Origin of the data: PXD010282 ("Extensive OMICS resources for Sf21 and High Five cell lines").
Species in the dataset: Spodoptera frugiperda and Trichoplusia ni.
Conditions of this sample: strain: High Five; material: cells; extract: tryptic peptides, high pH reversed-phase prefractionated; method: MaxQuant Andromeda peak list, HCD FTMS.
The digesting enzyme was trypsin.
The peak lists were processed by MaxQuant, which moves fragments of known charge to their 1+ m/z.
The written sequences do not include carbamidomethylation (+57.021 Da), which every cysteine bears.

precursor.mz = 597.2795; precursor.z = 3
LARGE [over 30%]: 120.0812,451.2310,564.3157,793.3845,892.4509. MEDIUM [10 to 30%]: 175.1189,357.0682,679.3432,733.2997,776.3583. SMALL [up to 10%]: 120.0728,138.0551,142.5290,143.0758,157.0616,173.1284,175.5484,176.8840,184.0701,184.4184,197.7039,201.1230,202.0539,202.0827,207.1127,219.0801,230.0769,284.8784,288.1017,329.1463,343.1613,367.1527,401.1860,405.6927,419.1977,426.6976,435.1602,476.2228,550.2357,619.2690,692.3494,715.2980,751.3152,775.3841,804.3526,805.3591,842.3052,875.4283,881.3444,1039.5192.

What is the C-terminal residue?
Residue: arginine (R).

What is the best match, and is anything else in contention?
AM[Oxidation]SIMNSFVNDIFER
Certainty: very strong, 99%

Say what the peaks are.
y1	175.1189
y3	451.2310
y4	564.3157
y5	679.3432
y6	793.3845
y7	892.4509
y8	1039.5192
b2	219.0801
b4	419.1977
b5	550.2357
b7	751.3152
y6-H2O	775.3841
y6-NH3	776.3583
y7-NH3	875.4283
b3-H2O	288.1017
b4-H2O	401.1860
b7-H2O	733.2997
b8-NH3	881.3444
int. SI-CO	173.1284
int. NS-H2O	184.0701
int. SI	201.1230
int. NS	202.0827
int. ND	230.0769
int. VND	329.1463
int. NDI	343.1613
imm F	120.0812